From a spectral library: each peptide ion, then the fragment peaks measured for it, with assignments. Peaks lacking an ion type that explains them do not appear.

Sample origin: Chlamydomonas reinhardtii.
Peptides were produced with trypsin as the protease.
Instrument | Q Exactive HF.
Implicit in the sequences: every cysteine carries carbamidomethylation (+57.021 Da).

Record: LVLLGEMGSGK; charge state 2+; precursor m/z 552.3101
{129.1025, 2} (y1-18)
{147.1135, 2} (y1)
{185.1649, 9} (a2)
{199.1808, 2} (int(LL-28))
{213.1601, 8} (b2)
{227.1769, 1} (int(LL))
{326.2438, 5} (b3)
{348.1870, 2} (y4)
{431.1955, 1} (int(LGEM))
{479.2291, 6} (y5)
{665.2913, 63} (y7)
{778.3752, 49} (y8)
{891.4582, 100} (y9)
Confidence in the match: 0.99

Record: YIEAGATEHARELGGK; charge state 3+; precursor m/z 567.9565
{102.0555, 3} (imm. E)
{110.0717, 5} (imm. H)
{129.1025, 14} (y1-18)
{130.0866, 4} (y1-17)
{136.0759, 33} (imm. Y)
{147.1129, 6} (y1)
{243.1351, 3} (y5-18^2)
{249.1597, 50} (a2)
{261.1549, 8} (y3)
{277.1539, 11} (b2)
{374.2428, 3} (y4)
{406.2030, 4} (b3)
{434.2442, 13} (y8^2)
{485.2806, 3} (y5-18)
{498.7668, 4} (y9^2)
{549.2842, 24} (y10^2)
{584.8058, 7} (y11^2)
{613.3217, 50} (y12^2)
{640.3202, 24} (y13-17^2)
{648.8357, 94} (y13^2)
{704.3502, 66} (y14-18^2)
{713.3556, 100} (y14^2)
{730.4190, 25} (y7)
{867.4749, 62} (y8)
{996.5165, 34} (y9)
{1097.5588, 49} (y10)
Confidence in the match: 0.99

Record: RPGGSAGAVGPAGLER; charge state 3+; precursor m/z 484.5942
{102.0557, 4} (imm. E)
{158.0930, 3} (y1-17)
{175.1190, 18} (y1)
{321.6828, 7} (y6^2)
{417.2455, 4} (y3)
{474.2643, 24} (y4)
{545.3053, 50} (y5)
{583.2939, 41} (b7)
{626.3387, 55} (a8)
{642.3615, 40} (y6)
{654.3312, 100} (b8)
{699.3804, 88} (y7)
Confidence in the match: 0.99